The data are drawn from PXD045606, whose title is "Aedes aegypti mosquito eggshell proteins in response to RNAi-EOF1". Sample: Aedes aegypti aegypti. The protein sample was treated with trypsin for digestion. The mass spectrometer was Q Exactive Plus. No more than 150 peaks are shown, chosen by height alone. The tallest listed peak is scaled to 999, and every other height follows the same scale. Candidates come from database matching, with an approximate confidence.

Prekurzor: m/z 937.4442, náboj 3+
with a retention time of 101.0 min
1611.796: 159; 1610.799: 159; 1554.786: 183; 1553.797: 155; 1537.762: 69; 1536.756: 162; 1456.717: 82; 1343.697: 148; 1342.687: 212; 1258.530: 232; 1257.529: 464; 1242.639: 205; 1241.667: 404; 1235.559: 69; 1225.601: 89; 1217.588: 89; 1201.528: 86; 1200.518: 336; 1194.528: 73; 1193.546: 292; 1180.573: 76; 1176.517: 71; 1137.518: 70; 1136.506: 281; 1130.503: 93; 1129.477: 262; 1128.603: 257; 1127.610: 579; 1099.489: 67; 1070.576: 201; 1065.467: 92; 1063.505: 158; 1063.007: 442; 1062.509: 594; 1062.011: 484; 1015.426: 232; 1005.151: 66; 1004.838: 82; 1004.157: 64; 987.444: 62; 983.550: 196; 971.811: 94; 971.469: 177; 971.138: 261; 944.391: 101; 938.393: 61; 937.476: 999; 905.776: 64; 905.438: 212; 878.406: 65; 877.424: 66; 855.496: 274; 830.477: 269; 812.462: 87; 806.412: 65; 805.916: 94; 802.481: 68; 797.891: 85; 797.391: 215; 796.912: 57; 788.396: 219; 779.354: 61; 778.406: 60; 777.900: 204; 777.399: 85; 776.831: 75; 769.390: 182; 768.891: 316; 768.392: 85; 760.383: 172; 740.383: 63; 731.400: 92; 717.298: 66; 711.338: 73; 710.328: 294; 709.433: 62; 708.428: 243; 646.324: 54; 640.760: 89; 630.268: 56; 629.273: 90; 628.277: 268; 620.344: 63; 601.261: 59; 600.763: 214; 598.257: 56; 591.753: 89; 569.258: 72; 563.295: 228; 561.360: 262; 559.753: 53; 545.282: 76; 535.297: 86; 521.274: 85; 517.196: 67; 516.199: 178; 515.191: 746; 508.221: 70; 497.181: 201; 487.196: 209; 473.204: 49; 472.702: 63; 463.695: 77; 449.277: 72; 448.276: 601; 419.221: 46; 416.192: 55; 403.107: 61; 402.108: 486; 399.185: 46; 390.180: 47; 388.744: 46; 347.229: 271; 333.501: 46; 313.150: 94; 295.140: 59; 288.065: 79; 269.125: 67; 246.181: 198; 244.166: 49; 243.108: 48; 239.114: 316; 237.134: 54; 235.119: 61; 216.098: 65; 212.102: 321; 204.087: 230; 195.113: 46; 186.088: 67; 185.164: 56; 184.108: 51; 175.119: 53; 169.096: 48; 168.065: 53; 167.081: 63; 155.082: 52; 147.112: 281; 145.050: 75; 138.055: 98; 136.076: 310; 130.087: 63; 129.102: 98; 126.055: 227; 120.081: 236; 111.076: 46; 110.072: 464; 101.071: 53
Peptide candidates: {"HTGPGIM[+15.9949]SM[+15.9949]ANAGPNTNGSQFFITTVK": 0.99}
Chemical formula: C120H188N34O40S2
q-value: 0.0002
Neutral mass: 2809.311 Da
Peak assignments:
y4 448.276
y10 1127.610
b13 1257.529
imm(H) 110.072
y11 1241.667
b12 1200.518
PN internal 212.102
y14-NH3²⁺ 768.891
b2 239.114
b7 710.328
y1 147.112
b12-CH4SO 1136.506
y7 855.496
y3 347.229
y5 561.360
b11 1129.477
y10+i 1128.603
y6 708.428
imm(F) 120.081
b10 1015.426
b13+i 1258.530
b6 563.295
y15-NH3²⁺ 797.391
b12²⁺ 600.763
y12 1342.687
y9 1070.576
y2 246.181
y8 983.550
y14-NH3²⁺+i 769.390
y14-NH3 1536.756
y15 1610.799
y15+i 1611.796
y14 1553.797
y12+i 1343.697
b9 944.391
y1-H2O 129.102
PNT internal 313.150
y15²⁺ 805.916
b12-H2O²⁺ 591.753
a6 535.297
b12+i 1201.528
y14-H2O²⁺ 768.392
y14²⁺ 777.399
y15-NH3²⁺+i 797.891
b9-H2O²⁺ 463.695
b6-H2O 545.282
b16-NH3²⁺ 776.831
y4+i 449.277
b10²⁺ 508.221
b12-CH4SO+i 1137.518
y14-NH3+i 1537.762
GPN internal 269.125
AN internal 186.088
y15²⁺+i 806.412
NT internal 216.098
b9²⁺ 472.702
y1-NH3 130.087
a10 987.444
y6+i 709.433
b8-H2O 779.354
PNT-H2O internal 295.140
b12²⁺+i 601.261
y15-H2O²⁺ 796.912
imm(Q) 101.071
GP internal 155.082
PN-CO internal 184.108
b9²⁺+i 473.204
NAG internal 243.108
b8-H2O²⁺ 390.180
b8²⁺ 399.185
imm(H)+i 111.076